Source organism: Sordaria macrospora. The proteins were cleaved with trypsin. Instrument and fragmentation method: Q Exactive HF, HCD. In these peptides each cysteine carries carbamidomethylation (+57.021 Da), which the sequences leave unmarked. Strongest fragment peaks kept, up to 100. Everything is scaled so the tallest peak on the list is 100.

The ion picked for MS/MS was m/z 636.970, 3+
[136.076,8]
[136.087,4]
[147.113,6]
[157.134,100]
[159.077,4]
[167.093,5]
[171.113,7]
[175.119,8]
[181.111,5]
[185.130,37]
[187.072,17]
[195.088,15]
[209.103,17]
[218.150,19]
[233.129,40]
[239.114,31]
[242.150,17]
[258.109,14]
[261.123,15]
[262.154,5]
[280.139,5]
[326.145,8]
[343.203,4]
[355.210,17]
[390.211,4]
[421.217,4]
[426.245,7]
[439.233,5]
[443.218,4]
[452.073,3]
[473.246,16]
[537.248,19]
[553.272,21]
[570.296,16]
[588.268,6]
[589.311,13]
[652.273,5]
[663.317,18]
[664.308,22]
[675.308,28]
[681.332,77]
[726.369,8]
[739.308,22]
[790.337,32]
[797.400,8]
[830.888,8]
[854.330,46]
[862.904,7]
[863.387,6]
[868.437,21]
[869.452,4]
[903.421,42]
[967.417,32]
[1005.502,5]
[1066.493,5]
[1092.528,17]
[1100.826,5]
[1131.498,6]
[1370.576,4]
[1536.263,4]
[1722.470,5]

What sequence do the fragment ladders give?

The precursor appears at m/z 636.970 with charge 3+; its neutral mass is 1907.888 Da.

y series read C-terminus first; origin at water plus a proton (19.018):
y1 147.113: +128.095 = K
y2 218.150: +71.037 = A
y3 355.210: +137.060 = H
y4 426.245: +71.035 = A
y5 589.311: +163.066 = Y
y6 726.369: +137.058 = H
y7 797.400: +71.031 = A
y8 868.437: +71.037 = A
y9 1005.502: +137.065 = H
y10 1092.528: +87.026 = S
Spacing between the final y ion and MH+: 816.37 = a gap of unknown composition

b-ion series, N-terminus onward, starting at 1.007 (a proton):
b2 185.130: +184.123 = a gap that could be A + L/I
b3 242.150: +57.020 = G

From b 242.150, y 1092.528 and the neutral mass: 575.22 = a gap of unknown composition

So far the sequence reads [184.123]G[575.22]SHAAHYAHAK, with masses in place of the unread parts.

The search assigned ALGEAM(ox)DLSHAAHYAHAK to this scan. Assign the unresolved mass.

184.123 = AL (calculated 184.121)
575.22 = EAM(ox)DL (calculated 575.226)
Peptide mass: 1907.895 Da (calculated).

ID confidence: 0.90
Fragment ions: 136.076 = imm(Y); 147.113 = y1; 157.134 = a2; 185.130 = b2; 218.150 = y2; 242.150 = b3; 258.109 = internal GEA; 280.139 = internal HAA; 355.210 = y3; 426.245 = y4; 589.311 = y5; 726.369 = y6; 797.400 = y7; 862.904 = y16 2+; 868.437 = y8; 1005.502 = y9; 1092.528 = y10